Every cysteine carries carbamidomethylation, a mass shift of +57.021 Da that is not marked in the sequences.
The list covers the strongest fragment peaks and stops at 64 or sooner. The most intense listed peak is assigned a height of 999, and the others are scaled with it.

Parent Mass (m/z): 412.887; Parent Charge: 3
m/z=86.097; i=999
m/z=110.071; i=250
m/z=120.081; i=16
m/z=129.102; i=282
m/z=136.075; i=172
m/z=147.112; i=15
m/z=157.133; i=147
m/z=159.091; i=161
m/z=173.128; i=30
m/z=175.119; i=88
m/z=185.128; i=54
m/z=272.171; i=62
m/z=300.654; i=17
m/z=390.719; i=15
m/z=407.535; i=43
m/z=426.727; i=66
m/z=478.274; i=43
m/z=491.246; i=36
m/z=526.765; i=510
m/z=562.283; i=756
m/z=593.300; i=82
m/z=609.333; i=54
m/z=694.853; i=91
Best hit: IAAENFYRPR [0.99]
Modifications: none; Monoisotopic mass: 1235.6411 Da; Intensity explained: 73%; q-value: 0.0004; Protein: Sulfate ABC transporter (sbp-II, Q88CK9); Position in protein: 285-294; Protein's organism: Pseudomonas putida; Neutral mass: 1235.639 Da; Residues the ladder does not order: N5-R8
Annotation: L/I immonium (86.097), F immonium (120.081), Y immonium (136.075), a2 (157.133), y1 (175.119), b2 (185.128), y2 (272.171), y6²⁺ (426.727), y7²⁺ (491.246), y8²⁺ (526.765), y9²⁺ (562.283)

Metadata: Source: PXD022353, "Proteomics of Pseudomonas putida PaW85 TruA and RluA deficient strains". The sample analysed here came from Pseudomonas putida KT2440. Conditions of this sample: strain: PaW85 (KT2440 isogenic); material: whole cells; genotype: wild type; medium: M9 glucose + casamino acids; time: mid-log phase. The protein sample was treated with trypsin for digestion. The spectra were recorded on LTQ Orbitrap XL.